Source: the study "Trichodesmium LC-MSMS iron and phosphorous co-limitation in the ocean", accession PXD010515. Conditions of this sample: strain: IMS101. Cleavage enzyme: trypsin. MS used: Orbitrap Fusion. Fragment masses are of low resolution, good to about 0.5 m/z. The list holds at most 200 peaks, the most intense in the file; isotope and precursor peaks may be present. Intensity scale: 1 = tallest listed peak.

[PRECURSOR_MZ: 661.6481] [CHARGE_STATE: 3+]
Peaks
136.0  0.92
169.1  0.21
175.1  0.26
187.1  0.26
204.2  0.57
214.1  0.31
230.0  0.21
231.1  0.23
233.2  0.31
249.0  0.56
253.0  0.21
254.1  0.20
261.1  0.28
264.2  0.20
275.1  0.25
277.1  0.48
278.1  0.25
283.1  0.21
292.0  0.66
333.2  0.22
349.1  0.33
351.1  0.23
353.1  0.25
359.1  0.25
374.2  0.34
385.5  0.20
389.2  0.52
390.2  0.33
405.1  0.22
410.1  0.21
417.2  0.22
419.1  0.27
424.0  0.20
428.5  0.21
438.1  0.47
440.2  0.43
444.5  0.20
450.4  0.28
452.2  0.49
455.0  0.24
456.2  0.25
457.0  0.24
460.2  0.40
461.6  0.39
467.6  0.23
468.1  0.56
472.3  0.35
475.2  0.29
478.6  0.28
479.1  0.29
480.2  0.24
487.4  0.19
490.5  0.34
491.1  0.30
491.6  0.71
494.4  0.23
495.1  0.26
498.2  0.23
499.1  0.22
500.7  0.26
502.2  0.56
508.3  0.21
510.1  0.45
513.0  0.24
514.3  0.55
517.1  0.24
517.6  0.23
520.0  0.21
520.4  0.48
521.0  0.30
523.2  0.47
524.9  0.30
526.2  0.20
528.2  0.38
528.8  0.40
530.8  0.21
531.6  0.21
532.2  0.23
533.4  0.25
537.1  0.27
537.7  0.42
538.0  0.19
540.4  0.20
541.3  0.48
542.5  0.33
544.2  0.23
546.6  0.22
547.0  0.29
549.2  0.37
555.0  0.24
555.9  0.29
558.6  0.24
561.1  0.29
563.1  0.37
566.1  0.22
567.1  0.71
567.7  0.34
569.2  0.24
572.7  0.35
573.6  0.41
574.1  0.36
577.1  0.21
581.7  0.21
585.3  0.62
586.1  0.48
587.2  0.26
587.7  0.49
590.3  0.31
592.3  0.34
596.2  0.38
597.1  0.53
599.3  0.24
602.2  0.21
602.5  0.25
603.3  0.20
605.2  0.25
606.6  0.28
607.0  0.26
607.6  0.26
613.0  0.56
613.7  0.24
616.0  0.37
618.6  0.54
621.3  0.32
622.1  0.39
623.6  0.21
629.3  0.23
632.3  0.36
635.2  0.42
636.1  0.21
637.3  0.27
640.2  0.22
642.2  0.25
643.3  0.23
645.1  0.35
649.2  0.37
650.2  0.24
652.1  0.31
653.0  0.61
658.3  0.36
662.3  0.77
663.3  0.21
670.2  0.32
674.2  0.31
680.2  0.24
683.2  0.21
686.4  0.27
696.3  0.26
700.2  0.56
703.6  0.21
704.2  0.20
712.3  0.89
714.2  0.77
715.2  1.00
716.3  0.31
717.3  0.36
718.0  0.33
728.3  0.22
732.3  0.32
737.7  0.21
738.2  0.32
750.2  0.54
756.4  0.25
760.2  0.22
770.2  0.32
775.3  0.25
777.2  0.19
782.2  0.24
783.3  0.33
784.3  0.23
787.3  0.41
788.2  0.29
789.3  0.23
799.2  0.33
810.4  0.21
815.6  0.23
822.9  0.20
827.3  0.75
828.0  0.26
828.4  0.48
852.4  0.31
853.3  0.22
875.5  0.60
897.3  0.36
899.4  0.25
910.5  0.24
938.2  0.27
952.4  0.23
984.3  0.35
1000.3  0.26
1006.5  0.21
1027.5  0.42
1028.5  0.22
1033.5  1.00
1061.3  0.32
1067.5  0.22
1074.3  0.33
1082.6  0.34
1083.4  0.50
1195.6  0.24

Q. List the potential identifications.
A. KPTEEEIATSM(+15.99)EMTIEK, 0.90 / KPTEEEIATSMEM(+15.99)TIEK, 0.05
Positional isomers that this scan does not fully resolve.

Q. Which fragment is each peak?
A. 389.2 [y(3)+], 456.2 [b(4)+], 585.3 [b(5)+], 621.3 [y(5)+], 635.2 [y(11)++], 696.3 [b(6)-H2O+], 714.2 [b(6)+], 750.2 [y(6)+], 827.3 [b(7)+], 897.3 [y(7)+], 984.3 [y(8)+]

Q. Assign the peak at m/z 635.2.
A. The signal at m/z 635.2 is annotated y(11)++: the last 11 residues (IATSMEMTIEK), charge 2+.

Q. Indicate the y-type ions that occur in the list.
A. y3, y5, y6, y7, y8 and y11.

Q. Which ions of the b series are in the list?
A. b4, b5, b6 and b7.